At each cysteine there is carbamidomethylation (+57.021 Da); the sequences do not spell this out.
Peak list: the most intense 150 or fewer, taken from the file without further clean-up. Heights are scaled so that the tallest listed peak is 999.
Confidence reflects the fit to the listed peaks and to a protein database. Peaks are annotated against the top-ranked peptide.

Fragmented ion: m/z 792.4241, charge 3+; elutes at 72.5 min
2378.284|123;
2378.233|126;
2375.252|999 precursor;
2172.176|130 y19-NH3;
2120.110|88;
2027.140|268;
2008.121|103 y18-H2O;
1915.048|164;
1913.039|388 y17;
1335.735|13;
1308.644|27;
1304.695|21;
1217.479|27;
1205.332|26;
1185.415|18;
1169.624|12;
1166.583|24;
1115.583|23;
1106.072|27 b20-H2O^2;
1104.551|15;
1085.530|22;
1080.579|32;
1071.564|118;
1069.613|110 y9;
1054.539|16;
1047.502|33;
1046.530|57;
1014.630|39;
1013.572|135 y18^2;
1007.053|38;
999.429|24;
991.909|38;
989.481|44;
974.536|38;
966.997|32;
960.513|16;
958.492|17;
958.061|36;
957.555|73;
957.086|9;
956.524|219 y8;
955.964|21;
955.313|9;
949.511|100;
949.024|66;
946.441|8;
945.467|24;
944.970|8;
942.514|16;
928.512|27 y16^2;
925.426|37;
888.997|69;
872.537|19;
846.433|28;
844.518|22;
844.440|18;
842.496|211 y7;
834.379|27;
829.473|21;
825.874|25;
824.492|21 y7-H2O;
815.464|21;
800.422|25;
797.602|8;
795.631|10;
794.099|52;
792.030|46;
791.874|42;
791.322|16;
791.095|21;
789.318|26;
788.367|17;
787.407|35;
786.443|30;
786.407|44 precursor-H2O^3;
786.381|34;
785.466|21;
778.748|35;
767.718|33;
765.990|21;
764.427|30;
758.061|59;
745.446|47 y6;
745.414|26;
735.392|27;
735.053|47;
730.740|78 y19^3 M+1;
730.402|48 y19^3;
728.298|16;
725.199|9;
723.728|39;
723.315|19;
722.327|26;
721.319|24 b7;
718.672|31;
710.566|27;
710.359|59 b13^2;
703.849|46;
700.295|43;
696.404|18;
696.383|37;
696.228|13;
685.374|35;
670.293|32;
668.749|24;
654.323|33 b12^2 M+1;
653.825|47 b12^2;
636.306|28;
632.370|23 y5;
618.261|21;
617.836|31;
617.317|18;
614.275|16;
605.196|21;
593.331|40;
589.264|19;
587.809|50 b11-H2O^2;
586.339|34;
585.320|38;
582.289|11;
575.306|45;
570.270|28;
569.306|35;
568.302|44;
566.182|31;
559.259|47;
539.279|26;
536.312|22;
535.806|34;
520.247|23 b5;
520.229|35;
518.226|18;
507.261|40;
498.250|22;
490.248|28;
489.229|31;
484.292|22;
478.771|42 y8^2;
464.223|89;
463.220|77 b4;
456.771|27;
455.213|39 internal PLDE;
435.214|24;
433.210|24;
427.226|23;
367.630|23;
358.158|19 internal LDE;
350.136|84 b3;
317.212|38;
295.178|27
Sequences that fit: {"DAYIGNSKPVFNINPLDELKK": "90%"}
Modifications: none
Molecular formula: C108H171N27O33
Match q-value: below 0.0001
Neutral mass: 2374.250 Da
Order not shown by the fragments: D1-A2, N6-S7, K8-N12, D17-K21

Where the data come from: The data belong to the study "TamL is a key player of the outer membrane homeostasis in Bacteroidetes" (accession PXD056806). Sample organism: Flavobacterium johnsoniae. Sample conditions: medium: CYE medium. enzyme=trypsin. The mass spectrometer used for acquisition was timsTOF Pro.